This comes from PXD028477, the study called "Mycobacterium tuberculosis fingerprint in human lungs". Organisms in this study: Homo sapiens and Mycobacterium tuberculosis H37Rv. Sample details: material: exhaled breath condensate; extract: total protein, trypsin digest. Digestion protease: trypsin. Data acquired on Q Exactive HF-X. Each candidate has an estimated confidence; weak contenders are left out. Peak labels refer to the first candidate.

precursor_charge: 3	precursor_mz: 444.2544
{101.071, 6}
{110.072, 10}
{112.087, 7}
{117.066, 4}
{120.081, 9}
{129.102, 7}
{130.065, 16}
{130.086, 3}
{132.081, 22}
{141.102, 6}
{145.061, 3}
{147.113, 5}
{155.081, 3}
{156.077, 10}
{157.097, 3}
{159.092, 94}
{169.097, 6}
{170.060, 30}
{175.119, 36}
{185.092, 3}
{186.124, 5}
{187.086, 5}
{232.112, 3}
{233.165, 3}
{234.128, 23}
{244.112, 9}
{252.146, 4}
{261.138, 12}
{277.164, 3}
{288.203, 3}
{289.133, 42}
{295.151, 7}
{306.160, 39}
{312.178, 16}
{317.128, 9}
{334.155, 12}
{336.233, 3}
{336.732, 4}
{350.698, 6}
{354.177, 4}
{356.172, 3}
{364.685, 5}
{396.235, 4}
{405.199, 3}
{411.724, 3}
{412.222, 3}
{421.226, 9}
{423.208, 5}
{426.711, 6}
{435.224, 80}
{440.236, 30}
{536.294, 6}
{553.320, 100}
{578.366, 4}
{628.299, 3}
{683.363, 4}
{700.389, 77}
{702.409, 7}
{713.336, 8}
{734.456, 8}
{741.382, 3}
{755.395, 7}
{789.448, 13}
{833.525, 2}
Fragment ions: {"y1": 147.113, "y4": 578.366, "y6": 734.456, "y7": 833.525, "y11+++": 396.235, "b2": 145.061, "y1-H2O": 129.102, "y1-NH3": 130.086, "a2": 117.066, "imm(F)": 120.081}
Best match: GSPAANVGVK[Carbamidomethyl]VFK
Estimated confidence: tentative
Precursor neutral mass: 1329.741 Da